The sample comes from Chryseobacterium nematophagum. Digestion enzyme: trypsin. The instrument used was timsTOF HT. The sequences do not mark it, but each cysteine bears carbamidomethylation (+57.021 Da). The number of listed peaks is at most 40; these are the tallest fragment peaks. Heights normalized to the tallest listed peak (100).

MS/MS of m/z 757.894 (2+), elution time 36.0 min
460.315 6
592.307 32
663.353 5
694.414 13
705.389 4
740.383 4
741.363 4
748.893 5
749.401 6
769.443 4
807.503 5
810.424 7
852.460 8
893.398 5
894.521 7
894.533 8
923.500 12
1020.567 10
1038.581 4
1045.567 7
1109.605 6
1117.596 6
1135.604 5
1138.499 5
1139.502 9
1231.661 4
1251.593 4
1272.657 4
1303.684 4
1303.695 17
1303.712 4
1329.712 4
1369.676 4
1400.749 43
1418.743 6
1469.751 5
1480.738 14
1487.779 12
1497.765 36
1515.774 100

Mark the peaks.
y5+ = 592.307 | y6+ +I = 705.389 | y7+ +F = 852.460 | y10+ +SGI = 1109.605 | y11+ +Y = 1272.657 | b6+ = 663.353 | b7+ +F = 810.424 | b8+ +I = 923.500 | b9+ +P = 1020.567 | y12-NH3+ = 1369.676 | prec-H2O++ = 748.893 | prec-NH3++ = 749.401

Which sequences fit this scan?
  KNYSGIFIPGYQK: 0.90

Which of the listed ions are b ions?
b6, b7, b8 and b9.

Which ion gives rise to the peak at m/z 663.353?
m/z 663.353 is b6+: the first 6 residues (KNYSGI), charge 1+.

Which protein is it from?
4-hydroxyphenylpyruvate dioxygenase (hppD, A0A3M7LBI0), residues 152 to 164.